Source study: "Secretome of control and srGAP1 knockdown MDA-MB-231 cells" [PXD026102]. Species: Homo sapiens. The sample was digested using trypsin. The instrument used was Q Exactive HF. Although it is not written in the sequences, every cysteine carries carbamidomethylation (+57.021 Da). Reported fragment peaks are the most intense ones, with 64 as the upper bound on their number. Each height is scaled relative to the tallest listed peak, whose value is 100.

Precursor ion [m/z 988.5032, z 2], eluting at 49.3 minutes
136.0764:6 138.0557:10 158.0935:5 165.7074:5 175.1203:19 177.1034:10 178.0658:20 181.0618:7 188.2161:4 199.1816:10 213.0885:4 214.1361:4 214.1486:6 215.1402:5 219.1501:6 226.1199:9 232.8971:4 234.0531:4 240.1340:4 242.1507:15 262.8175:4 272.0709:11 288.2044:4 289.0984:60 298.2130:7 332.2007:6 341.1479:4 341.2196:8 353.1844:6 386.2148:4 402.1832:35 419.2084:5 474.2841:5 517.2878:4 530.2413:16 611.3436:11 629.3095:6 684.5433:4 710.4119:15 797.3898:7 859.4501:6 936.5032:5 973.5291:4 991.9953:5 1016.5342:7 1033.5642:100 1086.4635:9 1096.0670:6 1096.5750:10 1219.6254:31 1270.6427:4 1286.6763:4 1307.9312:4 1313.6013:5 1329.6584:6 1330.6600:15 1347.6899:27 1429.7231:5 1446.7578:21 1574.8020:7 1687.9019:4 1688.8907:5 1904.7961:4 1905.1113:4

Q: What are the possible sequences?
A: CQLQVQGEPPEVHWLR
Reliability: 99%
Lower-ranked matches: none

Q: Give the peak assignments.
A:
y1: 175.1203
y2: 288.2044
y3: 474.2841
y4: 611.3436
y5: 710.4119
y7: 936.5032
y8: 1033.5642
y8^2: 517.2878
y10: 1219.6254
y11: 1347.6899
y12: 1446.7578
y13: 1574.8020
y14: 1687.9019
b2: 289.0984
b3: 402.1832
b4: 530.2413
b5: 629.3095
y1-17: 158.0935
y8-17: 1016.5342
y11-17: 1330.6600
y12-17: 1429.7231
b2-17: 272.0709
int(QL): 242.1507
int(LQV): 341.2196
y14+i: 1688.8907

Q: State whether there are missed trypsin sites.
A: No.

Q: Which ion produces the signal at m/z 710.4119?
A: The ion y5 accounts for m/z 710.4119: the last 5 residues (VHWLR), charge 1+.

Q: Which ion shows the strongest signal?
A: m/z 1033.5642, ion y8, the last 8 residues (PPEVHWLR), charge 1+.

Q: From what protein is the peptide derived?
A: Tyrosine-protein kinase receptor UFO (AXL, P30530), residues 56 to 71.